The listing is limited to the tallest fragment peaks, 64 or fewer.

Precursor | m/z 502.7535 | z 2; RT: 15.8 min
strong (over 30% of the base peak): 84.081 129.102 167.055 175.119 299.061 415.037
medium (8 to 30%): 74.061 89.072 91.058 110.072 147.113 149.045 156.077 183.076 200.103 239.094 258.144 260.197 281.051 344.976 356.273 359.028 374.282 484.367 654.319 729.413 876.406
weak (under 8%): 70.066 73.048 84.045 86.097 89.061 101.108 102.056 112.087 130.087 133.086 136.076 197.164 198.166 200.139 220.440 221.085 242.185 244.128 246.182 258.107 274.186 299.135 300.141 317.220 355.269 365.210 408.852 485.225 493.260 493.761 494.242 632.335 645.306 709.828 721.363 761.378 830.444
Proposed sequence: KDELQSER - fairly high, 90%
Modified residues: none | Formula: C40H69N13O17 | Error: -1.0 ppm | Intensity explained: 18% | Backbone bonds with an ion: 4 of 7 | Protein: Structural maintenance of chromosomes protein 3 (SMC3, Q9UQE7) | Residues whose order the peaks leave open: L4-E7
Peak annotations:
y1 175.119
y5 632.335
y6 761.378
y7 876.406
b2 244.128
a1 101.108
prec-NH3++ 494.242
immonium E-H2O 84.045
immonium K-NH3 84.081
immonium L/I 86.097
immonium E 102.056
immonium R-NH3 112.087

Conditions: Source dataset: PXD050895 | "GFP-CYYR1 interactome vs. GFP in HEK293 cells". In terms of species, the sample is from Homo sapiens. Sample details: strain: HEK293; material: cell lysate; extract: GFP-Trap affinity pull-down. The protease here was trypsin. Acquisition details: instrument Q Exactive HF-X, fragmentation HCD.